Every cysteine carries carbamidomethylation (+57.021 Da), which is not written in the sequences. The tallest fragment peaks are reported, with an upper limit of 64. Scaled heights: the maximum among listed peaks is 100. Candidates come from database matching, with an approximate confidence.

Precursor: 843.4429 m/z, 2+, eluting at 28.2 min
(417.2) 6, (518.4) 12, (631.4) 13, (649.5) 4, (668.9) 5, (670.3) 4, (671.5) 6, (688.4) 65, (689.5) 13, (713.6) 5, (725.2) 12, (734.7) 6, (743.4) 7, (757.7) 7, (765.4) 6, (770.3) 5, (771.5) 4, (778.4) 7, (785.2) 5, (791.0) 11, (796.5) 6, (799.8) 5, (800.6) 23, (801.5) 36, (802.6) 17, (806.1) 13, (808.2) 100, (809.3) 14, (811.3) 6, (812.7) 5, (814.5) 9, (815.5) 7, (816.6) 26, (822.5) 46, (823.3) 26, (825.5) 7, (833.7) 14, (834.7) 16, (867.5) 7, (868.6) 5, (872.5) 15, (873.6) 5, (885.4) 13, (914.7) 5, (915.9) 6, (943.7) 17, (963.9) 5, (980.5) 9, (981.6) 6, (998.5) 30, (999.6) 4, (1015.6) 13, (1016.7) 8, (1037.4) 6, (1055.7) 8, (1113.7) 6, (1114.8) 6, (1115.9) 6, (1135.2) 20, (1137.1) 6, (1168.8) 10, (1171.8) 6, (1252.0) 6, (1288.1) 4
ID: VGATADDIAAIGITNQR
Estimated confidence: 99%
Elemental formula: C70H120N22O26
Precursor mass error: -1.9 ppm
Backbone bonds with an ion: 9 of 16
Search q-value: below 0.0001
Residues whose order the peaks leave open: V1-G2, A3-D6, D7-I8, N15-R17
Labelled peaks:
417.2: y3
518.4: y4
631.4: y5
671.5: y6-NH3
688.4: y6
689.5: y6 iso1
743.4: b8
765.4: y15++
796.5: b9-H2O
801.5: y7
802.6: y7 iso1
814.5: b9
834.7: parent-H2O++
867.5: b10-H2O
868.6: b10-H2O iso1
872.5: y8
873.6: y8 iso1
885.4: b10
943.7: y9
980.5: b11-H2O
981.6: b11-H2O iso1
998.5: b11
999.6: b11 iso1
1055.7: b12
1168.8: b13
1171.8: y11

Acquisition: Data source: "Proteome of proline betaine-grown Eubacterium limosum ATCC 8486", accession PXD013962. Organism of origin: Eubacterium limosum. Experimental condition: strain: ATCC 8486; material: cells; medium: defined medium with 50 mM proline betaine; treatment: growth substrate proline betaine. Digest: trypsin. Instrument | Orbitrap Fusion. The fragment scans are low resolution (about ±0.5 m/z).